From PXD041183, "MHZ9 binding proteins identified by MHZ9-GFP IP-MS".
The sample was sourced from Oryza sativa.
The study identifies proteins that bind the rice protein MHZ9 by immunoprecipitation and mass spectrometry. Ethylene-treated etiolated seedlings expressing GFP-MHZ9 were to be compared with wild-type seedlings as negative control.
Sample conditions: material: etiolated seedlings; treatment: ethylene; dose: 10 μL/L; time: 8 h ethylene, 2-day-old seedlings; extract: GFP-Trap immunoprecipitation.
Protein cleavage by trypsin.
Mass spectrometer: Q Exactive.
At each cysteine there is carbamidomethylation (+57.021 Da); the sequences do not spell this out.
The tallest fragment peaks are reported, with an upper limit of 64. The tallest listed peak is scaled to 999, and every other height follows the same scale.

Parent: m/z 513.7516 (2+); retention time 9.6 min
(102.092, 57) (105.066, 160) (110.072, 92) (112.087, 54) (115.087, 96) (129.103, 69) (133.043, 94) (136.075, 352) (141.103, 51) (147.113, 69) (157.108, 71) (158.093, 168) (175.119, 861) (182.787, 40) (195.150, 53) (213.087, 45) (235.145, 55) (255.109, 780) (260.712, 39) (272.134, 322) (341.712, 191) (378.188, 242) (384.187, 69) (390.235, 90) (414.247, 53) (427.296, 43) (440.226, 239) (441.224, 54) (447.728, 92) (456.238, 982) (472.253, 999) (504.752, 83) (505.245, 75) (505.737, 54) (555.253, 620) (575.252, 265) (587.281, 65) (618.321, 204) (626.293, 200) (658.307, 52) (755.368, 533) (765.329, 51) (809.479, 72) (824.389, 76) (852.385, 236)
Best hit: DRPADAPER [99%]
Modified residues: none | Formula: C41H67N15O16 | Intensity explained: 74% | Bond coverage: 6 of 8 | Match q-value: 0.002 | Neutral mass: 1025.489 Da | Residues whose order the peaks leave open: P3-A4, P7-E8
Labelled peaks:
(102.092, 57) [?] (105.066, 160) [?] (110.072, 92) [?] (112.087, 54) [imm R-NH3] (115.087, 96) [?] (129.103, 69) [?] (133.043, 94) [?] (136.075, 352) [?] (141.103, 51) [?] (147.113, 69) [?] (157.108, 71) [y1-H2O] (158.093, 168) [y1-NH3] (175.119, 861) [y1] (182.787, 40) [?] (195.150, 53) [?] (213.087, 45) [?] (235.145, 55) [?] (255.109, 780) [b2-NH3] (260.712, 39) [?] (272.134, 322) [b2] (341.712, 191) [?] (378.188, 242) [y7++] (384.187, 69) [y3-NH3] (390.235, 90) [?] (414.247, 53) [?] (427.296, 43) [?] (440.226, 239) [b4] (441.224, 54) [?] (447.728, 92) [y8-NH3++] (456.238, 982) [y8++] (472.253, 999) [y4] (504.752, 83) [parent-H2O++] (505.245, 75) [parent-NH3++] (505.737, 54) [?] (555.253, 620) [b5] (575.252, 265) [?] (587.281, 65) [y5] (618.321, 204) [?] (626.293, 200) [b6] (658.307, 52) [?] (755.368, 533) [y7] (765.329, 51) [?] (809.479, 72) [?] (824.389, 76) [a8] (852.385, 236) [b8]